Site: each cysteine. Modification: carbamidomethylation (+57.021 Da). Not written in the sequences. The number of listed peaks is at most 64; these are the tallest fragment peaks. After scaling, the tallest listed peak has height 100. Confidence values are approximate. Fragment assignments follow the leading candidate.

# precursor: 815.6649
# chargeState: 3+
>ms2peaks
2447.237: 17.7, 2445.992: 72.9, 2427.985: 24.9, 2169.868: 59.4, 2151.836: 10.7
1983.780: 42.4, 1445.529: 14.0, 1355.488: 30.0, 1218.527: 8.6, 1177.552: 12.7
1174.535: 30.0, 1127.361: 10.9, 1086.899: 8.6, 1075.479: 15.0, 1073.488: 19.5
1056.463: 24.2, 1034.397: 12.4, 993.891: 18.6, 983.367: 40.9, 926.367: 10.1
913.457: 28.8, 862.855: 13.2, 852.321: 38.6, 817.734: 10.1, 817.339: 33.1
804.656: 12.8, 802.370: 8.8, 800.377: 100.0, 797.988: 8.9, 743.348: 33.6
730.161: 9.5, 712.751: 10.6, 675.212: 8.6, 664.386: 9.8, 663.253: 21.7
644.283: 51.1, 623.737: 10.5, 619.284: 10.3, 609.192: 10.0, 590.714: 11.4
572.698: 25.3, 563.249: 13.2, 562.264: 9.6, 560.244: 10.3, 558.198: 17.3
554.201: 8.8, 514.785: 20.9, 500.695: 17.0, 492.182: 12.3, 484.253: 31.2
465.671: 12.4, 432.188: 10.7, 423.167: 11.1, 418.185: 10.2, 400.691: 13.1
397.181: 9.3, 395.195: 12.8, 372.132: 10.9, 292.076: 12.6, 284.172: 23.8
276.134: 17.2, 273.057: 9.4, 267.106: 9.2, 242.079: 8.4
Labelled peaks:
- 276.134: b2
- 284.172: y2
- 400.691: y7++
- 484.253: y4
- 563.249: b5
- 644.283: y5
- 743.348: y6
- 800.377: y7
- 852.321: b7
- 913.457: y8
- 983.367: b8
- 1056.463: y9-NH3
- 1073.488: y9
- 1174.535: y10
- 1355.488: b11-NH3
- 1983.780: y16
- 2151.836: y18-H2O
- 2169.868: y18
Sequence: FQGQ[Deamidated]TCEMCQTCLGVCAEHK - likely / FQGQTCEMCQ[Deamidated]TCLGVCAEHK - long shot
The site of the modification is ambiguous.
Protein match: Integrin beta-1 (ITGB1, P05556)
Precursor neutral mass: 2443.973 Da

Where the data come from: Taxon: Homo sapiens. Digestion was done with trypsin. The instrument used was timsTOF Pro. Processing: isotope clusters collapsed and converted to charge 1; other peaks left as measured.